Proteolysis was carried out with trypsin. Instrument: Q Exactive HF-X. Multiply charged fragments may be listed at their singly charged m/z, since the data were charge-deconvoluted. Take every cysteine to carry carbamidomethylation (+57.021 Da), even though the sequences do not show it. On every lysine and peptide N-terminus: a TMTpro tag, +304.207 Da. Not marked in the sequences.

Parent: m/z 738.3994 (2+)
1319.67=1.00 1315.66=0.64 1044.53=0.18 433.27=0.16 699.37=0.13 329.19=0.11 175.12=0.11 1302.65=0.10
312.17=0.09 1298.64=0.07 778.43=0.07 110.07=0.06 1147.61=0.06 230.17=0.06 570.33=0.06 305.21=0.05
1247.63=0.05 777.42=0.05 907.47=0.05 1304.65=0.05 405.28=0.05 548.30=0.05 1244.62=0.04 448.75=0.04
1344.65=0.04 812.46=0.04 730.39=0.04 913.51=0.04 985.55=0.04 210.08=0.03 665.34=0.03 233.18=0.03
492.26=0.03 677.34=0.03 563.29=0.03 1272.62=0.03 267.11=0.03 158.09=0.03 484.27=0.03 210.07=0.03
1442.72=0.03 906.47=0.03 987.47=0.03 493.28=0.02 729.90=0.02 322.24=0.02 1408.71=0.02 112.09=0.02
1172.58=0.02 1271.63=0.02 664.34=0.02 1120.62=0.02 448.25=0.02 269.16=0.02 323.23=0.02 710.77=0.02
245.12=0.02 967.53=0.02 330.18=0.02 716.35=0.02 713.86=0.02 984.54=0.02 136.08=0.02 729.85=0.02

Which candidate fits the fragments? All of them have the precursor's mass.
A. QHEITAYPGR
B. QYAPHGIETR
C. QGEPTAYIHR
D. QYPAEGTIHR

QHEITAYPGR, candidate A.

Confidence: 0.99
Matched peaks: 175.12: y1 +R | 329.19: y3 +PG | 492.26: y4 +Y | 563.29: y5 +A | 664.34: y6 +T | 777.42: y7 +I | 906.47: y8 +E | 433.27: b1 +Q | 570.33: b2 +H | 699.37: b3 +E | 812.46: b4 +I | 913.51: b5 +T | 984.54: b6 +A | 1147.61: b7 +Y | 158.09: y1-NH3 | 312.17: y3-NH3 | 448.25: b5-H2O++ | 405.28: a1 | 110.07: imm(H) | 112.09: imm(R-NH3) | 136.08: imm(Y) | 305.21: cleaved tag